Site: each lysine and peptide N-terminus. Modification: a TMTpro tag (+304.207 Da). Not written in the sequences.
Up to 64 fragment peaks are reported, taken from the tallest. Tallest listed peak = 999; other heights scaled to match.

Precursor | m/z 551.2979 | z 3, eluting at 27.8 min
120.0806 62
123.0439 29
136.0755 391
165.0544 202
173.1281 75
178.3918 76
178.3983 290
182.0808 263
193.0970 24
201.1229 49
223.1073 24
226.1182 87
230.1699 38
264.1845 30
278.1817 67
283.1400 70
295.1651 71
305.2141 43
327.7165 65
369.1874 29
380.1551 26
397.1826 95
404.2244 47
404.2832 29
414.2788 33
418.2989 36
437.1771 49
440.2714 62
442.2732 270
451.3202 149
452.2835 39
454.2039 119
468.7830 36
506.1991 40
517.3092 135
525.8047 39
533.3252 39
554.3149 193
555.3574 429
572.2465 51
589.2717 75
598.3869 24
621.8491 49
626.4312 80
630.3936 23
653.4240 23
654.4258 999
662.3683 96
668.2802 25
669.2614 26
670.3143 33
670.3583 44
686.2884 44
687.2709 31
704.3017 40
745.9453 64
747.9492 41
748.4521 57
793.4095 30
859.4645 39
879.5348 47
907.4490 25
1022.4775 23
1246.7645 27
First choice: HLVPQGNGYSLY (99%)
Mods: only the fixed ones | Chemical formula: C70[13C]7H115N17[15N]2O21 | Monoisotopic mass: 1650.8690 Da | Mass error: +1.7 ppm | Intensity explained: 62% | Bond coverage: 9 of 11 | From protein: Branched-chain-amino-acid aminotransferase, mitochondrial (BAT1, P38891) | Measured neutral mass: 1650.872 Da | Peptide ends: one end was not made by the enzyme
What each peak is:
- 654.4258: b3+
- 555.3574: b2+
- 136.0755: immonium Y
- 442.2732: b1+
- 182.0808: y1+
- 554.3149: b8++
- 454.2039: internal-PQGNG
- 397.1826: internal-PQGN
- 226.1182: internal-PQ
- 626.4312: a3+
- 173.1281: internal-SL-CO
- 295.1651: y2+
- 283.1400: internal-PQG
- 278.1817: b2++
- 327.7165: b3++
- 440.2714: b5++
- 201.1229: internal-SL
- 879.5348: b5+
- 670.3583: b10-H2O++
- 305.2141: tag ion
- 525.8047: b7++
- 468.7830: b6++
- 414.2788: a1+

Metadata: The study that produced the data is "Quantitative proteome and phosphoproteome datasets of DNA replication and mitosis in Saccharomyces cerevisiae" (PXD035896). This sample is of Saccharomyces cerevisiae origin. Sample details: strain: W303; material: cells; genotype: wild type; medium: YEPD (yeast extract, peptone, glucose); method: TMT isobaric labelling. Protease: trypsin. The peptide ions were fragmented by HCD.